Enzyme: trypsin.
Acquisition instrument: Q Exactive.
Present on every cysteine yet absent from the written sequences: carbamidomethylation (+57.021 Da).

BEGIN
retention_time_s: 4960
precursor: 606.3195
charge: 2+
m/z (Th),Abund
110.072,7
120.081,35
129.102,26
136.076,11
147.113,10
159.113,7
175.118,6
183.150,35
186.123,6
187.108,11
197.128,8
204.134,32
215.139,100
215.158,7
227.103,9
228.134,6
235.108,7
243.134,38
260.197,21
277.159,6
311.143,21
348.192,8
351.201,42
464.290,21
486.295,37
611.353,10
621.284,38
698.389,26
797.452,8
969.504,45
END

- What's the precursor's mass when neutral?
  1210.624 Da. Working: subtract the proton mass 1.00728 from the m/z, then multiply by 2.

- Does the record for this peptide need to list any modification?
  None.

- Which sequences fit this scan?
  LEGDVSFLFGK
Reliability: 0.99
Could also be: -

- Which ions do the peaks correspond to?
  * 147.113 = y1
* 204.134 = y2
* 351.201 = y3
* 464.290 = y4
* 611.353 = y5
* 698.389 = y6
* 797.452 = y7
* 969.504 = y9
* 243.134 = b2
* 129.102 = y1-H2O
* 186.123 = y2-H2O
* 187.108 = y2-NH3
* 215.139 = a2
* 235.108 = internal-SF
* 348.192 = internal-SFL
* 120.081 = F immonium